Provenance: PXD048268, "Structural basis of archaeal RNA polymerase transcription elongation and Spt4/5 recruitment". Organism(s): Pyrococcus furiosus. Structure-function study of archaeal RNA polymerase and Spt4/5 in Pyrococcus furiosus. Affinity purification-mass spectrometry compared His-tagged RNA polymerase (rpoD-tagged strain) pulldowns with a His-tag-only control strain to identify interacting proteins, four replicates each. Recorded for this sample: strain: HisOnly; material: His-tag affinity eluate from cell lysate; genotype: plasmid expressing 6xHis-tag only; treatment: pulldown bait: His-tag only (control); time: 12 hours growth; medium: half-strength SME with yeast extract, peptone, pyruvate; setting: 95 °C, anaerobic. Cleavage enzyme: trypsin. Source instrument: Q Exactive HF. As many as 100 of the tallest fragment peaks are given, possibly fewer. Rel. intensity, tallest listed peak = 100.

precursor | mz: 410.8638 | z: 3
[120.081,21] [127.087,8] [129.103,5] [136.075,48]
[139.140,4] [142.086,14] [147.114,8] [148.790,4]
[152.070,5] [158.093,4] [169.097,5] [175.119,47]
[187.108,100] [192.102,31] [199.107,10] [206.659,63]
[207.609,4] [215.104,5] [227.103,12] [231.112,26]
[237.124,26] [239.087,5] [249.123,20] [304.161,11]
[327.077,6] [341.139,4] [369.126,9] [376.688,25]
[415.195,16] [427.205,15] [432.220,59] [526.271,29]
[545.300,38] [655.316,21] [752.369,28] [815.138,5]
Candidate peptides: {"DVYTPEVHDR": "very strong, 99%"}
Molecular formula: C53H79N15O19
Calculated mass: 1229.5677 Da
Explained intensity: 46%
Backbone bonds with an ion: 6 of 9
From protein: 2-oxoglutarate synthase subunit KorA (PF1768, Q8U049)
Location: 258-267
Protein's organism: Pyrococcus furiosus
Residues the ladder does not order: D1-V2, Y3-T4, H8-D9
Fragment annotation:
175.119  y1
427.205  y3
526.271  y4
655.316  y5
752.369  y6
376.688  y6²⁺
215.104  b2
158.093  y1-NH3
187.108  a2
199.107  int. TP
227.103  int. PE
136.075  immonium Y